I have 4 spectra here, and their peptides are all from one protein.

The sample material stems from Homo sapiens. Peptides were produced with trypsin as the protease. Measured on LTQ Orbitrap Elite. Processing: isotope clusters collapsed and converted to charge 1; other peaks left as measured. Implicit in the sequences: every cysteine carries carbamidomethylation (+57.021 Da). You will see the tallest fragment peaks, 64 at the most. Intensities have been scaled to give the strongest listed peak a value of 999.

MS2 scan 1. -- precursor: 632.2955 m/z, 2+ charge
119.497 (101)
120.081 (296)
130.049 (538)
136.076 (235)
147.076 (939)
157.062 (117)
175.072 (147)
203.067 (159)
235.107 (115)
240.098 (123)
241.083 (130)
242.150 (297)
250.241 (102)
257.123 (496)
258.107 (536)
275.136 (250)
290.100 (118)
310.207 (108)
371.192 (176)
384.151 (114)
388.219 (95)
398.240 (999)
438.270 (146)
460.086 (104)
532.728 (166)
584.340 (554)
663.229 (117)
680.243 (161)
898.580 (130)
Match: SDSFENPVLQQ
Posterior probability: 99%
Alternatives: none in contention
Peak labels:
147.076 → y1
275.136 → y2
388.219 → y3
584.340 → y5
203.067 → b2
290.100 → b3
130.049 → y1-17
257.123 → y2-18
258.107 → y2-17
371.192 → y3-17
663.229 → b6-17
175.072 → a2
235.107 → internal-SF
242.150 → internal-LQ
438.270 → internal-PVLQ
120.081 → imm. F

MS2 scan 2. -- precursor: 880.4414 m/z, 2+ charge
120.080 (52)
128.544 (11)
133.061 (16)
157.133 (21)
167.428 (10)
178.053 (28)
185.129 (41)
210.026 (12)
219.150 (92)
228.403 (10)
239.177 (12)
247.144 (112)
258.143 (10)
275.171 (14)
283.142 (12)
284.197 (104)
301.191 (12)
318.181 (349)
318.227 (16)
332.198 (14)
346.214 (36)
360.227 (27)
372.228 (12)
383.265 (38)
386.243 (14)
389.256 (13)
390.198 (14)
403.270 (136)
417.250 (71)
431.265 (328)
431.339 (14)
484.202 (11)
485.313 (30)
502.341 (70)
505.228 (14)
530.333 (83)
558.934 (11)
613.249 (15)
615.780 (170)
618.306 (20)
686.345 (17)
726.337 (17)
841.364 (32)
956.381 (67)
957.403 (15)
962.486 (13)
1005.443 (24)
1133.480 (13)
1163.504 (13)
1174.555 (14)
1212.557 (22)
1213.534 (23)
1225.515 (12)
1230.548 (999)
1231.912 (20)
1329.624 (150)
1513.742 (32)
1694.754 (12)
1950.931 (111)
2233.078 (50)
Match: FVALVPQEEELDDQK
Posterior probability: 99%
Alternatives: none in contention
Peak labels:
275.171 → y2
390.198 → y3
505.228 → y4
618.306 → y5
1005.443 → y8
1230.548 → y10
615.780 → y10^2+
1329.624 → y11
1513.742 → y13
247.144 → b2
318.181 → b3
431.265 → b4
530.333 → b5
258.143 → y2-17
1213.534 → y10-17
219.150 → a2
403.270 → a4
502.341 → a5
157.133 → internal-AL-28
185.129 → internal-AL
284.197 → internal-VAL
383.265 → internal-VALV
484.202 → internal-PQEE
613.249 → internal-PQEEE
120.080 → imm. F

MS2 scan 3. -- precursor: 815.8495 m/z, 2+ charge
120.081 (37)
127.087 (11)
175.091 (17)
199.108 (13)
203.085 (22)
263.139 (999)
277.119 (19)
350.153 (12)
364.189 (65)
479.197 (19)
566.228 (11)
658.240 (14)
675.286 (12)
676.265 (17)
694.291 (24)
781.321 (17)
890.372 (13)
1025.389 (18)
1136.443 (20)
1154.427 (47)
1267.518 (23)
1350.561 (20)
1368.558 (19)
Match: AMFESQSEDELTPF
Posterior probability: 99%
Alternatives: none in contention
Peak labels:
263.139 → y2
364.189 → y3
203.085 → b2
350.153 → b3
479.197 → b4
566.228 → b5
694.291 → b6
781.321 → b7
1025.389 → b9
1154.427 → b10
1267.518 → b11
1368.558 → b12
1350.561 → b12-18
175.091 → a2
199.108 → internal-TP
277.119 → internal-FE
120.081 → imm. F

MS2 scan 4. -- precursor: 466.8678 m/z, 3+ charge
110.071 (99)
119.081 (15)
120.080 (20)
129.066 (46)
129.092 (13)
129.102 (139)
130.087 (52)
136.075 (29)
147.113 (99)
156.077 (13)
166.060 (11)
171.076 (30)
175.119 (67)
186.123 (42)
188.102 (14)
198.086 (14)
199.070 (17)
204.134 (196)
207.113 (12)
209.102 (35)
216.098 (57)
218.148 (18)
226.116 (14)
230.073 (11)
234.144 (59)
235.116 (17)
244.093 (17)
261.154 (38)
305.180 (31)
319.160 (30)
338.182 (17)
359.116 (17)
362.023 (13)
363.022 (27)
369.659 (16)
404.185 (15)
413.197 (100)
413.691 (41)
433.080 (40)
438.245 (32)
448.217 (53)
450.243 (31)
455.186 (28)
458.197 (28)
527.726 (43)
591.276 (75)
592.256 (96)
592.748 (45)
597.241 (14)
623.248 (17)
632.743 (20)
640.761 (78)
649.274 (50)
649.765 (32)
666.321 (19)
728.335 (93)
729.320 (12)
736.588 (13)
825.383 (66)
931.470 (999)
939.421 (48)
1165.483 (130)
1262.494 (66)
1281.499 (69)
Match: TNEDNPHGNDSAK
Posterior probability: 99%
Alternatives: none in contention
Peak labels:
147.113 → y1
218.148 → y2
305.180 → y3
591.276 → y6
728.335 → y7
825.383 → y8
413.197 → y8^2+
939.421 → y9
527.726 → y10^2+
592.256 → y11^2+
649.274 → y12^2+
216.098 → b2
129.102 → y1-18
130.087 → y1-17
404.185 → y8-18^2+
1165.483 → y11-18
640.761 → y12-17^2+
198.086 → b2-18
199.070 → b2-17
188.102 → a2
110.071 → imm. H

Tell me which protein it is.
X-ray repair cross-complementing protein 6 (XRCC6, P12956).

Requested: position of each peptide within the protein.
AMFESQSEDELTPF (47-60), TNEDNPHGNDSAK (170-182), FVALVPQEEELDDQK (410-424), SDSFENPVLQQ (475-485).

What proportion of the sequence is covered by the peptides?
9% of the sequence (53 out of 609 residues).